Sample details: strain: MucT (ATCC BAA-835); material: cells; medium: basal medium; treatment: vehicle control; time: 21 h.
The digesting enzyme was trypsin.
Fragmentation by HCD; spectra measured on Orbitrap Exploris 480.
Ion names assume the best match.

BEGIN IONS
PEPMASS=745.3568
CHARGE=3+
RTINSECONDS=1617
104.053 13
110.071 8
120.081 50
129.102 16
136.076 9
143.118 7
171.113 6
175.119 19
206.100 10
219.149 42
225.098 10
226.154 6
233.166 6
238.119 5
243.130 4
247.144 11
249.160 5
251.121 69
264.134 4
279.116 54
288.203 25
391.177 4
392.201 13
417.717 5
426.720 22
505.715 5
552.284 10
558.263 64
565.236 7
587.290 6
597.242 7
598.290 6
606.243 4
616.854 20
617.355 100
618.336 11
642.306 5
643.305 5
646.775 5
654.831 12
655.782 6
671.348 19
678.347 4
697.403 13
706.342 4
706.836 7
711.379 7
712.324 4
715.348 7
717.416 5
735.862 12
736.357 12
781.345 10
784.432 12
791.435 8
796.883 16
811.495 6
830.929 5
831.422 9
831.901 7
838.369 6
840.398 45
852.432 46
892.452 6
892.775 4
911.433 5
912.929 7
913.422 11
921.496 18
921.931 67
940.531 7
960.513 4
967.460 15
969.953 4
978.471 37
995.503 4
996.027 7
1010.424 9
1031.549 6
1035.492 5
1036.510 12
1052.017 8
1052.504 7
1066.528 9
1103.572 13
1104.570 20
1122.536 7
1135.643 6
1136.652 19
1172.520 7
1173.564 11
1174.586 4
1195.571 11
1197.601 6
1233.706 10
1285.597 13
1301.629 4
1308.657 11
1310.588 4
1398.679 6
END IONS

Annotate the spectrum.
[(175.12, "y1+ +R"), (558.26, "y5+"), (671.35, "y6+ +L"), (784.43, "y7+ +L"), (921.50, "y8+ +H"), (1036.51, "y9+ +D"), (587.29, "y10++ +H"), (1301.63, "y11+ +Q"), (715.35, "y12++ +Q"), (796.88, "y13++ +Y"), (840.40, "y14++ +S"), (921.93, "y15++ +Y"), (978.47, "y16++ +I"), (1052.02, "y17++ +F"), (279.12, "b2+ +MF"), (392.20, "b3+ +I"), (706.34, "y12-H2O++"), (706.84, "y12-NH3++"), (912.93, "y15-H2O++"), (913.42, "y15-NH3++"), (969.95, "y16-NH3++"), (251.12, "a2+"), (104.05, "imm(M)"), (110.07, "imm(H)"), (120.08, "imm(F)"), (136.08, "imm(Y)")]

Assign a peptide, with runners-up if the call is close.
MFIYSYQQHDHLLPGNDR - 99%
Another precursor seems to contribute: FVPKGGPDGGDGGDGGSVILEVDPHTNDLR, charge 4, m/z 745.12; its peaks: b2+ 247.14, y2+ 288.20, y7+ 852.43, y8+ 967.46, y9+ 1066.53, y10+ 1195.57, y11+ 1308.66